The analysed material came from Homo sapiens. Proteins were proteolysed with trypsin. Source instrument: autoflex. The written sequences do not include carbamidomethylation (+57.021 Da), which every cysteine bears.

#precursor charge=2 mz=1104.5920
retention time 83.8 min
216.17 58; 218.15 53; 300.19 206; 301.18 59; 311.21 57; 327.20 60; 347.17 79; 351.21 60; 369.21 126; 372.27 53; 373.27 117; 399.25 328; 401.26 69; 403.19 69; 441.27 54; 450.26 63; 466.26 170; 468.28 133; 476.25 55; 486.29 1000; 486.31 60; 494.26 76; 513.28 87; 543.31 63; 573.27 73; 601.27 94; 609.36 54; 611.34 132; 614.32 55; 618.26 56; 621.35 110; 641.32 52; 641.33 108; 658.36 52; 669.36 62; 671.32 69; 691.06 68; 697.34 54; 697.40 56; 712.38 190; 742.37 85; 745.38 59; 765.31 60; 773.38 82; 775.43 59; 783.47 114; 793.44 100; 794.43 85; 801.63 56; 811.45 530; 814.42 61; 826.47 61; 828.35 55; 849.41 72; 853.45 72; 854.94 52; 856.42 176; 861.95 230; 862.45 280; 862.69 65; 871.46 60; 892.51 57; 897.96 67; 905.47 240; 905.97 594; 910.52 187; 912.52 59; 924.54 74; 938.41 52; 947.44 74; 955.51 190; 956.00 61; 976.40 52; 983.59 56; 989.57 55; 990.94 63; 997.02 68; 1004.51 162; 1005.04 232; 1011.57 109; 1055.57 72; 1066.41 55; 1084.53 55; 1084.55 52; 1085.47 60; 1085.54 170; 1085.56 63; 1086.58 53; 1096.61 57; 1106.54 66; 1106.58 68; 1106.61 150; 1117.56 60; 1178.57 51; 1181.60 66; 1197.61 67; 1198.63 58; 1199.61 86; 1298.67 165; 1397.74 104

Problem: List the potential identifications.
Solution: TVVVSPDIVTIDLNTFEFAK (prob. 0.99)

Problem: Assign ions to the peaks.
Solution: 218.15 [y(2)]; 300.19 [b(3)]; 399.25 [b(4)]; 468.28 [b(5)-H2O]; 476.25 [y(4)-H2O]; 486.29 [b(5)]; 494.26 [y(4)]; 641.32 [y(11)-NH3^2]; 641.33 [y(5)]; 742.37 [y(6)]; 793.44 [b(8)-H2O]; 811.45 [b(8)]; 853.45 [y(15)-NH3^2]; 856.42 [y(7)]; 861.95 [y(15)^2]; 862.45 [y(15)^2 13C]; 892.51 [b(9)-H2O]; 905.47 [y(16)^2]; 910.52 [b(9)]; 1011.57 [b(10)]; 1084.53 [y(9)]; 1197.61 [y(10)]; 1298.67 [y(11)]; 1397.74 [y(12)]

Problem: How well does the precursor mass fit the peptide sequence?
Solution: Calculated m/z 1104.5936 implies an error of -1.4 ppm.

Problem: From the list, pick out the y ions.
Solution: y2, y4, y5, y6, y7, y9, y10, y11, y12, y15 and y16.

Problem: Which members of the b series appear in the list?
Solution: b3, b4, b5, b8, b9 and b10.